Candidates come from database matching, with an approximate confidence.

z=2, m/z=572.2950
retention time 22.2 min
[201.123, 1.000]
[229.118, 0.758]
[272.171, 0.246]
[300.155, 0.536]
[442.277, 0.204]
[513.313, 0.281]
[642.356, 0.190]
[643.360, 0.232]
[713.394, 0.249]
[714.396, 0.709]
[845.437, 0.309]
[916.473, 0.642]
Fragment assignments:
m/z 272.171: y2
m/z 442.277: y4
m/z 513.313: y5
m/z 642.356: y6
m/z 713.394: y7
m/z 229.118: b2
m/z 300.155: b3
m/z 201.123: a2
Best hit: DIAMAEAGIPR
P(correct): 0.99
Formula: C48H82N14O16S | Share of listed intensity explained: 65% | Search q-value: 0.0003 | Neutral mass: 1142.575 Da | Residues the ladder does not order: D1-I2, G8-I9, P10-R11

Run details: Material from Escherichia coli was analysed. Proteins were cut into peptides with trypsin. MS/MS acquired on Orbitrap Astral.